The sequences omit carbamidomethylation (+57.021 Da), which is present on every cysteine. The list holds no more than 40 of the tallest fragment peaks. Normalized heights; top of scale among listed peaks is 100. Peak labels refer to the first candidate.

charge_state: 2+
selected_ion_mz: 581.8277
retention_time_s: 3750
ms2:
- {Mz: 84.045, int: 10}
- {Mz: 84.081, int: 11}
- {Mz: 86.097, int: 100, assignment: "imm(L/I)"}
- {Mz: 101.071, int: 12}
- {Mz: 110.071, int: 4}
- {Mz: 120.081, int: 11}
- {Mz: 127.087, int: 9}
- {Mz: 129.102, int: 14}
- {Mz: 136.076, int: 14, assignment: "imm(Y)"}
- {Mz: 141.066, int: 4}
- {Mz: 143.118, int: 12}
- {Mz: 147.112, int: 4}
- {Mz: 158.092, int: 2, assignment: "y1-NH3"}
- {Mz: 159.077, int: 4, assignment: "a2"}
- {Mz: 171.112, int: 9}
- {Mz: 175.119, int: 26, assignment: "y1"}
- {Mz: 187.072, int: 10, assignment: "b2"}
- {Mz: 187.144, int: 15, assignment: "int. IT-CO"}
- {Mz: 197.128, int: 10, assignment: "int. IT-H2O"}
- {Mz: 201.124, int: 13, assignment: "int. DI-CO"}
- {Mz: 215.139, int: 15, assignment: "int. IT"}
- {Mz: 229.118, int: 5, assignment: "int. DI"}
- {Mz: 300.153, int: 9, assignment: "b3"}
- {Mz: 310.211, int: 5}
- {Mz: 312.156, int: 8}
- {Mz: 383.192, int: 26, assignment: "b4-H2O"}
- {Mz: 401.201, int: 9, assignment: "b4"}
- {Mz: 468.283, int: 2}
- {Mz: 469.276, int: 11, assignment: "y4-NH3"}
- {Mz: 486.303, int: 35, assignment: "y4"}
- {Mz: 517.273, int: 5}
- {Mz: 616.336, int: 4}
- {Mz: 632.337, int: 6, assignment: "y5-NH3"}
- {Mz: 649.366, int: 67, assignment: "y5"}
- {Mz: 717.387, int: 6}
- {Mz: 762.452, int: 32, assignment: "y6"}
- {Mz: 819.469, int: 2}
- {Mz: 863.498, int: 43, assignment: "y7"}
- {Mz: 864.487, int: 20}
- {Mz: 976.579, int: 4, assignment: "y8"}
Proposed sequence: ADITIYPTLR [secure]
Chemical formula: C53H87N13O16
Matched intensity: 75%
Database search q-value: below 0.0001
Protein: Thioredoxin domain-containing protein (DPMN_088723, A0A9D4QXI4)
Position in protein: 98-107
Species: Dreissena polymorpha
Stretches of unproven order: A1-D2, P7-L9

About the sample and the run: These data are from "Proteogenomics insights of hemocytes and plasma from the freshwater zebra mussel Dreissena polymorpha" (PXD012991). The sample was prepared from Dreissena polymorpha. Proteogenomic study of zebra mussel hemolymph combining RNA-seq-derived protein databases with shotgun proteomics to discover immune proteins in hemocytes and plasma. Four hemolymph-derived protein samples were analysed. Digest: trypsin. Data acquired on Q Exactive.